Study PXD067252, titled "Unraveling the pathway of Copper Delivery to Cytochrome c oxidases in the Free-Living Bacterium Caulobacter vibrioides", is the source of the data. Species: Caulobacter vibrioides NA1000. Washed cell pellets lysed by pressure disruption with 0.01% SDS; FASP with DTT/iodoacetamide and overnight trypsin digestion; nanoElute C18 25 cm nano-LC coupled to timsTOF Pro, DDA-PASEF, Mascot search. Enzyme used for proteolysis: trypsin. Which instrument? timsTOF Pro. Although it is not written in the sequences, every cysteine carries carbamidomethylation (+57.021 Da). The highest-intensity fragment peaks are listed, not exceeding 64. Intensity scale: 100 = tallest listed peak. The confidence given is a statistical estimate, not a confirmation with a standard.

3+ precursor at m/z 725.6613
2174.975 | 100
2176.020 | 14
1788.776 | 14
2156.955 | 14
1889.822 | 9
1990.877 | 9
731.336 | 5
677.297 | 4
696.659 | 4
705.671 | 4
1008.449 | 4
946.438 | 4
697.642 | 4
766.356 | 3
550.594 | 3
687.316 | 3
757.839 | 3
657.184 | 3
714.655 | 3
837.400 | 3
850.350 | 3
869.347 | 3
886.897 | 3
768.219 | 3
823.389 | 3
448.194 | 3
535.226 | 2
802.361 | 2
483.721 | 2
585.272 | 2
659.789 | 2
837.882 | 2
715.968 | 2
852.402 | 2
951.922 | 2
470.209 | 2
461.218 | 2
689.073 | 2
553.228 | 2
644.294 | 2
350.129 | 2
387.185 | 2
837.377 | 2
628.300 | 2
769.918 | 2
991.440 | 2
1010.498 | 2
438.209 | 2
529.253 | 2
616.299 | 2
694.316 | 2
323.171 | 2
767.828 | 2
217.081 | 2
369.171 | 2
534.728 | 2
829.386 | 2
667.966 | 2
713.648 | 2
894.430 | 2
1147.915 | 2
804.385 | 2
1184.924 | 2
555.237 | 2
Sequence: SPTTDAAASHEVDASESEAATK
Estimated confidence: highly likely
PTMs: none
Elemental formula: C87H139N25O40
Calculated mass: 2173.9611 Da
Matched intensity: 57%
Bond coverage: 10 of 21
Protein's organism: Caulobacter vibrioides
Peaks accounted for: b4-H2O = 369.17, b4 = 387.19, y9-H2O(2+) = 438.21, b10(2+) = 470.21, b11(2+) = 534.73, b6-H2O = 555.24, b7 = 644.29, b14(2+) = 677.30, y13(2+) = 687.32, y15-NH3(2+) = 757.84, y15(2+) = 766.36, b9 = 802.36, y8-H2O = 804.39, y17(2+) = 837.38, y17(2+) iso1 = 837.88, y10-NH3 = 991.44, y10 = 1008.45, y18 = 1788.78, y19 = 1889.82, y20 = 1990.88, precursor = 2174.98